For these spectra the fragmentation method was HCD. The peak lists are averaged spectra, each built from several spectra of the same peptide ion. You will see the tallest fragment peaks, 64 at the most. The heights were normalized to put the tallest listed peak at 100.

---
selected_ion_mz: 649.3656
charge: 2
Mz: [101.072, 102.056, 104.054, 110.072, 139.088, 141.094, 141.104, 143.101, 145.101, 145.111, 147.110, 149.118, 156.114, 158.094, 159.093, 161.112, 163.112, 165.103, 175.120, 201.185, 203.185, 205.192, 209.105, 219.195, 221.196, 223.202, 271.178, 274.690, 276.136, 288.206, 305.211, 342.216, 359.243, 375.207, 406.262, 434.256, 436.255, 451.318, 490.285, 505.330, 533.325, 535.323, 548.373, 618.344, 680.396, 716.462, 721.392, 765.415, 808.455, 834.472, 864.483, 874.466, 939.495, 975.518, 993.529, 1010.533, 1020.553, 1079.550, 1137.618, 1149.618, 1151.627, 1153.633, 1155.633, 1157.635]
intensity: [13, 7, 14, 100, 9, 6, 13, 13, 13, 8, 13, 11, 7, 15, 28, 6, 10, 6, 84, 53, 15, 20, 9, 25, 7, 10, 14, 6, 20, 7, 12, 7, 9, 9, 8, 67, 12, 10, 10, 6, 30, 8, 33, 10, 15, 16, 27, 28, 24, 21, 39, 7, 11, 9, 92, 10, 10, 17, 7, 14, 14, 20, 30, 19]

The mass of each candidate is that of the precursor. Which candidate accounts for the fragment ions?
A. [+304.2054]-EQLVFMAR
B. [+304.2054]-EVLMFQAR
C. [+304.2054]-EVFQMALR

Answer: C
For the b and y ions, the match counts are 3 for A, 5 for B and 13 for C.

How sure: 99%
Interpreted peaks: y1 (175.120) | y2 (288.206) | y3 (359.243) | y4 (490.285) | y5 (618.344) | y6 (765.415) | y7 (864.483) | b1 (434.256) | b2 (533.325) | b3 (680.396) | b4 (808.455) | b5 (939.495) | b6 (1010.533) | y1-17 (158.094) | y2-17 (271.178) | y3-17 (342.216) | a1 (406.262) | a2 (505.330) | internal FQ (276.136) | internal VFQ (375.207) | imm Q (101.072) | imm E (102.056) | imm M (104.054) | whole tag (305.211)